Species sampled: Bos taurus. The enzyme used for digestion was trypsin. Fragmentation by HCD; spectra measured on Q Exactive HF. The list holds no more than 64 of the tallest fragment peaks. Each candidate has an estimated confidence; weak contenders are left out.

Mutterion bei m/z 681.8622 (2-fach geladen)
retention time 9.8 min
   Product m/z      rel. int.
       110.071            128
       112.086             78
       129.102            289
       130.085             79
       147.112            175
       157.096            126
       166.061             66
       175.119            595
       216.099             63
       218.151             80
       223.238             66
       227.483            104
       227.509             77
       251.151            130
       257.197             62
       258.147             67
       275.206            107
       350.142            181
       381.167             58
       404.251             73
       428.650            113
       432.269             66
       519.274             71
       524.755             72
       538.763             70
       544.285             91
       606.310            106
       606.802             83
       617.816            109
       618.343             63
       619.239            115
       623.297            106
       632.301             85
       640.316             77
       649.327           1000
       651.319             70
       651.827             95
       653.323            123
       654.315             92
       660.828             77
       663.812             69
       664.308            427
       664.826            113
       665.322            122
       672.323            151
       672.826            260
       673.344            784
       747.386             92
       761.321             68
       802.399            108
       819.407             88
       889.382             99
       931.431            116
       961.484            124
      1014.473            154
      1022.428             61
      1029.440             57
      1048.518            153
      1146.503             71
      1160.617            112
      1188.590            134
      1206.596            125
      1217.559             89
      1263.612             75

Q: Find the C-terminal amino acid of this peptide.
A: R, arginine.

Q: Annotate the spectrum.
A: 112.086 [imm. R-NH3]; 175.119 [y1]; 432.269 [b3]; 544.285 [y8++]; 617.816 [y9++]; 673.344 [parent-NH3++]; 802.399 [y6]; 819.407 [b6]; 931.431 [y7]; 1188.590 [b9]

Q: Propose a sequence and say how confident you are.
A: KFREEEQQLR
ID confidence: confident, 99%